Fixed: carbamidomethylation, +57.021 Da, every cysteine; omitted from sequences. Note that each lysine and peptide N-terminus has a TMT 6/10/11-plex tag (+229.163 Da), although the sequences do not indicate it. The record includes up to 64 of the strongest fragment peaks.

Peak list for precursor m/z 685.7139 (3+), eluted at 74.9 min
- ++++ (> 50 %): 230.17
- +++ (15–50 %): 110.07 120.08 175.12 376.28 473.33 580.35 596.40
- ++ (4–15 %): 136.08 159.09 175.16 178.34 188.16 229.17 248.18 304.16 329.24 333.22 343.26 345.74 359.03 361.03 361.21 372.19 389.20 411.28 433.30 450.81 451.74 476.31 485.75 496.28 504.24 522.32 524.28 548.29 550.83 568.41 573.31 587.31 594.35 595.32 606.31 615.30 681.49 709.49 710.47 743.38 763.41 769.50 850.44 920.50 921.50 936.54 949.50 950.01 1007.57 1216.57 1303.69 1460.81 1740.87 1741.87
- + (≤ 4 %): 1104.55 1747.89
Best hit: MYAPAWVAPEALQK and a sodium ion in place of a proton (+21.982 Da), position not fixed by the fragments
Match probability: 40%
Observed mass: 2054.120 Da
Annotated peaks: imm. Y (136.08); imm. W (159.09); tag ion (230.17); a_1 (333.22); b_1 (361.21); y_1 (376.28); a_2 (496.28); b_2 (524.28); b_3 (595.32); b_5 (763.41); y_6 (936.54); y_7 (1007.57); y_11 (1460.81)

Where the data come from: The sample material stems from Homo sapiens. Recorded for this sample: material: lower extremity artery. For digestion, trypsin was used. Acquisition: HCD on TripleTOF 5600.